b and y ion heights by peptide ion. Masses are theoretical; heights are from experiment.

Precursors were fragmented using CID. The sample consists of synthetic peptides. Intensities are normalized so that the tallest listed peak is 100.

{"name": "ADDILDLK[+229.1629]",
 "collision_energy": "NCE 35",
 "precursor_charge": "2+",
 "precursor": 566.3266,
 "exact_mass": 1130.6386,
 "peakList": {"302.098": [10, "b3"], "359.239": [2, "y4(2+)"], "376.276": [100, "y1"], "415.182": [28, "b4"], "415.781": [4, "y5(2+)"], "473.295": [7, "y6(2+)"], "489.360": [38, "y2"], "528.266": [39, "b5"], "530.808": [2, "y7(2+)"], "604.387": [72, "y3"], "643.293": [26, "b6"], "717.471": [59, "y4"], "756.377": [71, "b7"], "830.555": [5, "y5"]}}

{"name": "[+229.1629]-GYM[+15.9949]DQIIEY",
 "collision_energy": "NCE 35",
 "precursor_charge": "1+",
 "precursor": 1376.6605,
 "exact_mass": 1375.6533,
 "peakList": {"450.255": [5, "b2"], "597.290": [3, "b3"], "665.350": [3, "y5"], "712.317": [46, "b4"], "840.376": [28, "b5"], "953.460": [69, "b6"], "1066.544": [76, "b7"], "1195.587": [100, "b8"]}}

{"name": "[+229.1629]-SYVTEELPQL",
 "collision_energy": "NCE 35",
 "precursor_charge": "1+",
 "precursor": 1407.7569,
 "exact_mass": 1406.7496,
 "peakList": {"480.266": [2, "b2"], "579.334": [4, "b3"], "680.382": [4, "b4"], "809.424": [11, "b5"], "938.467": [52, "b6"], "1051.551": [100, "b7"], "1148.604": [2, "b8"], "1276.662": [8, "b9"]}}

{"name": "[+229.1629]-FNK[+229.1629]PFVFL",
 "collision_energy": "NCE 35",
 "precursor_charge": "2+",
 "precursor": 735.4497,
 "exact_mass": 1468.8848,
 "peakList": {"377.239": [7, "b1"], "378.239": [1, "y3"], "473.300": [5, "b4(2+)"], "490.313": [2, "y6(2+)"], "491.282": [4, "b2"], "546.834": [80, "b5(2+)"], "596.368": [97, "b6(2+)"], "622.360": [5, "y5"], "669.902": [100, "b7(2+)"], "848.539": [14, "b3"], "945.592": [2, "b4"], "979.618": [6, "y6"], "1092.661": [4, "b5"], "1093.661": [10, "y7"], "1191.729": [3, "b6"]}}

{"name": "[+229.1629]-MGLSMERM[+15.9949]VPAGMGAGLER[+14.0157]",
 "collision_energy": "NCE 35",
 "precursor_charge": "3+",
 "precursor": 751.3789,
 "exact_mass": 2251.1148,
 "peakList": {"244.645": [1, "y4(2+)"], "280.164": [3, "y5(2+)"], "318.177": [1, "y2"], "361.211": [5, "b1"], "374.195": [1, "y7(2+)"], "402.705": [5, "y8(2+)"], "418.232": [3, "b2"], "431.261": [3, "y3"], "438.224": [1, "y9(2+)"], "486.750": [7, "y10(2+)"], "488.283": [5, "y4"], "517.770": [16, "b7(2+)"], "531.316": [8, "b3"], "536.284": [5, "y11(2+)"], "559.320": [11, "y5"], "591.288": [9, "b8(2+)"], "609.802": [4, "y12(2+)"], "616.341": [21, "y6"], "618.348": [14, "b4"], "640.822": [24, "b9(2+)"], "687.853": [34, "y13(2+)"], "689.348": [5, "b10(2+)"], "724.867": [100, "b11(2+)"], "753.377": [2, "b12(2+)"], "804.403": [12, "y8"], "817.894": [12, "y15(2+)"], "847.408": [6, "b14(2+)"], "861.410": [8, "y16(2+)"], "875.440": [9, "y9"], "878.431": [18, "b6"], "882.927": [16, "b15(2+)"], "911.438": [16, "b16(2+)"], "917.952": [5, "y17(2+)"], "946.463": [19, "y18(2+)"], "967.980": [9, "b17(2+)"], "972.493": [31, "y10"], "1032.501": [48, "b18(2+)"], "1034.532": [4, "b7"], "1071.562": [5, "y11"], "1218.597": [4, "y12"], "1280.636": [3, "b9"]}}

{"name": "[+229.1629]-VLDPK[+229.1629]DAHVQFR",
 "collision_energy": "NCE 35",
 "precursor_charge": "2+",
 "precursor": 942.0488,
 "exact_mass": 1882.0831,
 "peakList": {"329.239": [4, "b1"], "442.323": [4, "b2"], "450.246": [1, "y3"], "549.314": [2, "y4"], "557.350": [50, "b3"], "654.402": [1, "b4"], "663.878": [100, "y9(2+)"], "667.895": [1, "b8(2+)"], "686.373": [2, "y5"], "717.429": [1, "b9(2+)"], "721.391": [2, "y10(2+)"], "757.410": [39, "y6"], "777.933": [4, "y11(2+)"], "781.459": [2, "b10(2+)"], "854.993": [3, "b11(2+)"], "872.437": [2, "y7"], "1011.660": [1, "b5"], "1126.687": [25, "b6"], "1197.724": [1, "b7"], "1326.748": [55, "y9"], "1334.783": [1, "b8"], "1433.852": [2, "b9"], "1441.775": [3, "y10"], "1554.859": [3, "y11"], "1708.979": [1, "b11"]}}

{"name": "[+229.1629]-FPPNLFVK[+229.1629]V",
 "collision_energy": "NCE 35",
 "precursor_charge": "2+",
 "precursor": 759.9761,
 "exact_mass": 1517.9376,
 "peakList": {"377.239": [32, "b1"], "474.291": [5, "b2"], "475.344": [7, "y2"], "523.334": [2, "y7(2+)"], "571.860": [100, "y8(2+)"], "574.413": [11, "y3"], "685.387": [3, "b4"], "701.437": [33, "b8(2+)"], "721.481": [11, "y4"], "798.471": [2, "b5"], "834.565": [2, "y5"], "945.540": [4, "b6"], "948.608": [3, "y6"], "1044.608": [5, "b7"], "1045.661": [10, "y7"], "1142.714": [69, "y8"]}}

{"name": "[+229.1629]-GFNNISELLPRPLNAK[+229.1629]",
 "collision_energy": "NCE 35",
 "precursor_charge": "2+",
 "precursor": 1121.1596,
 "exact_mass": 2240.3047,
 "peakList": {"376.276": [35, "y1"], "434.260": [5, "b2"], "447.313": [7, "y2"], "548.303": [12, "b3"], "561.356": [7, "y3"], "569.369": [1, "y8(2+)"], "625.911": [7, "y9(2+)"], "662.346": [40, "b4"], "690.432": [5, "y10(2+)"], "733.948": [4, "y11(2+)"], "735.917": [1, "b11(2+)"], "771.493": [30, "y5"], "775.430": [29, "b5"], "784.443": [6, "b12(2+)"], "790.490": [6, "y12(2+)"], "840.985": [3, "b13(2+)"], "847.512": [5, "y13(2+)"], "862.462": [21, "b6"], "898.007": [12, "b14(2+)"], "904.533": [4, "y14(2+)"], "927.594": [8, "y6"], "933.525": [61, "b15(2+)"], "978.067": [11, "y15(2+)"], "991.505": [53, "b7"], "1024.646": [100, "y7"], "1104.589": [54, "b8"], "1137.731": [32, "y8"], "1217.673": [46, "b9"], "1250.815": [43, "y9"], "1379.857": [16, "y10"], "1466.889": [40, "y11"], "1470.827": [19, "b11"], "1579.973": [8, "y12"], "1680.964": [4, "b13"], "1694.016": [6, "y13"], "1795.006": [3, "b14"], "1808.059": [7, "y14"], "1866.043": [16, "b15"], "1955.128": [2, "y15"]}}

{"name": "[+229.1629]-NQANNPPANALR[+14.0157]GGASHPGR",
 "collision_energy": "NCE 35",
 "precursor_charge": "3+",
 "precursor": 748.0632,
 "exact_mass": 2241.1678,
 "peakList": {"329.193": [16, "y3"], "341.175": [3, "y7(2+)"], "344.213": [22, "b1"], "369.686": [8, "y8(2+)"], "454.744": [2, "y9(2+)"], "466.252": [5, "y4"], "472.272": [29, "b2"], "511.286": [1, "y10(2+)"], "543.309": [19, "b3"], "546.805": [8, "y11(2+)"], "553.284": [7, "y5"], "603.826": [11, "y12(2+)"], "624.321": [4, "y6"], "639.345": [11, "y13(2+)"], "657.352": [31, "b4"], "681.343": [24, "y7"], "687.871": [17, "y14(2+)"], "736.397": [78, "y15(2+)"], "738.364": [46, "y8"], "752.913": [3, "b12(2+)"], "771.395": [100, "b5"], "781.423": [1, "b13(2+)"], "793.419": [25, "y16(2+)"], "809.934": [8, "b14(2+)"], "845.453": [7, "b15(2+)"], "850.440": [25, "y17(2+)"], "868.447": [9, "b6"], "885.959": [51, "y18(2+)"], "888.969": [21, "b16(2+)"], "908.481": [1, "y9"], "949.988": [33, "y19(2+)"], "957.498": [85, "b17(2+)"], "965.500": [3, "b7"], "1006.025": [5, "b18(2+)"], "1021.565": [6, "y10"], "1034.535": [53, "b19(2+)"], "1036.537": [17, "b8"], "1092.602": [2, "y11"], "1150.580": [6, "b9"], "1221.617": [4, "b10"], "1277.682": [1, "y13"], "1334.701": [6, "b11"], "1561.840": [1, "b13"], "1689.898": [1, "b15"]}}

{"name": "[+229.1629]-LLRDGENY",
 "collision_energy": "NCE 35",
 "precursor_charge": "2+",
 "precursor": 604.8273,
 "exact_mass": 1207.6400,
 "peakList": {"296.124": [3, "y2"], "343.254": [9, "b1"], "364.237": [41, "b4(2+)"], "392.748": [3, "b5(2+)"], "456.338": [12, "b2"], "457.269": [47, "b6(2+)"], "482.188": [1, "y4"], "514.290": [100, "b7(2+)"], "612.439": [2, "b3"], "727.466": [4, "b4"], "753.316": [3, "y6"], "784.488": [1, "b5"], "866.400": [13, "y7"], "913.530": [3, "b6"], "1027.573": [2, "b7"]}}

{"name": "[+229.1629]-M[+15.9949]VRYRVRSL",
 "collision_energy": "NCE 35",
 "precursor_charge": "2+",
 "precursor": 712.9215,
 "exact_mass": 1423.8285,
 "peakList": {"375.235": [4, "y3"], "377.206": [2, "b1"], "397.238": [1, "y6(2+)"], "474.303": [9, "y4"], "475.288": [3, "y7(2+)"], "476.274": [2, "b2"], "524.822": [9, "y8(2+)"], "525.808": [4, "b6(2+)"], "603.858": [100, "b7(2+)"], "630.405": [11, "y5"], "632.375": [27, "b3"], "647.374": [25, "b8(2+)"], "793.468": [11, "y6"], "795.438": [3, "b4"], "951.540": [4, "b5"], "1048.637": [2, "y8"], "1050.608": [3, "b6"]}}

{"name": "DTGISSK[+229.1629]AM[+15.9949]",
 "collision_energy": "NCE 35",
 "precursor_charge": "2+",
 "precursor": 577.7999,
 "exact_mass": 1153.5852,
 "peakList": {"166.053": [4, "y1"], "217.082": [3, "b2"], "237.090": [20, "y2"], "274.103": [11, "b3"], "341.194": [7, "y4(2+)"], "384.710": [12, "y5(2+)"], "387.187": [23, "b4"], "441.252": [13, "y6(2+)"], "459.758": [7, "b7(2+)"], "469.763": [39, "y7(2+)"], "474.219": [14, "b5"], "495.277": [38, "b8(2+)"], "520.286": [11, "y8(2+)"], "561.251": [22, "b6"], "594.348": [14, "y3"], "681.380": [31, "y4"], "768.412": [100, "y5"], "881.496": [1, "y6"], "918.509": [46, "b7"], "938.518": [3, "y7"], "989.547": [28, "b8"]}}